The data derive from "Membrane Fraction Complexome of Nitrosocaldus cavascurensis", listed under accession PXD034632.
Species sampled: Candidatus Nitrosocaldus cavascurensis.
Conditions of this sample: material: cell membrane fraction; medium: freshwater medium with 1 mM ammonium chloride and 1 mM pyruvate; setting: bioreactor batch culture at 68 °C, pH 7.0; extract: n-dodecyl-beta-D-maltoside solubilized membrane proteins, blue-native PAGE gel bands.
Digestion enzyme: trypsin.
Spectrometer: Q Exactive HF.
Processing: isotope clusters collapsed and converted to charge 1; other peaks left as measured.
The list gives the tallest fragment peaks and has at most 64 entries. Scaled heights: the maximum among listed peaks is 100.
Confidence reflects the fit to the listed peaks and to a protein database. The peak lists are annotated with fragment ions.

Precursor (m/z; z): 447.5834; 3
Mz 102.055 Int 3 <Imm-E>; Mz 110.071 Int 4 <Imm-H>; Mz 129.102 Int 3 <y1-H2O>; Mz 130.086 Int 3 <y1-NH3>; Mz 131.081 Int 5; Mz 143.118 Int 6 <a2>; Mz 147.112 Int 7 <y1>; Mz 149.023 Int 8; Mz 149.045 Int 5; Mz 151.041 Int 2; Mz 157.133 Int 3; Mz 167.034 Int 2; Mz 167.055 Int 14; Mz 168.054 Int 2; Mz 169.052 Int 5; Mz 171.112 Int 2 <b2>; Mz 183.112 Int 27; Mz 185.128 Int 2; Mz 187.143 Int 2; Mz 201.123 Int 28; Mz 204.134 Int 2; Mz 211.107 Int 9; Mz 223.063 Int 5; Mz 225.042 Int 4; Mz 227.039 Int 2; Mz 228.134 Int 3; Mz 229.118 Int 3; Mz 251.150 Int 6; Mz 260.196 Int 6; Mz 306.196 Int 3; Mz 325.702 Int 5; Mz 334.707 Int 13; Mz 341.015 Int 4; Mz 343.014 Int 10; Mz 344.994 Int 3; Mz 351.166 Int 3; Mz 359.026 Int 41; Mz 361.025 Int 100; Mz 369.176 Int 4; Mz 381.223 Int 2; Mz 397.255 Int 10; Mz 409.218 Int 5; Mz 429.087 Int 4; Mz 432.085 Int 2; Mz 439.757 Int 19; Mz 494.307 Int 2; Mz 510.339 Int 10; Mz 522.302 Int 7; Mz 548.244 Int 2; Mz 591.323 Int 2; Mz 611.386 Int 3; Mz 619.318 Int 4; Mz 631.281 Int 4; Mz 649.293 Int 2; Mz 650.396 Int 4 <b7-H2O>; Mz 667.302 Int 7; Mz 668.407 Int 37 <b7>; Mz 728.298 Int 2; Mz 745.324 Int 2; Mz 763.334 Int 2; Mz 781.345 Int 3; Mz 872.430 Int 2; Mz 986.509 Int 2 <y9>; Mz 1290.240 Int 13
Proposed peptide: GIALAIEGM[Oxidation]HGKK
Confidence in the match: 0.90
Modifications: oxidation on M9 | Chemical formula: C58H101N17O17S | Error: +0.1 ppm | Share of listed intensity explained: 14% | Backbone bonds with an ion: 4 of 12 | From protein: ABC-1 domain-containing protein (NCAV_0011, A0A2K5ANJ2) | Position in protein: 359-371 | Taxon: Candidatus Nitrosocaldus | Measured neutral mass: 1339.728 Da | Order not fixed by the main ion series: G1-I2, A3-L4, A5-E7, G8-K12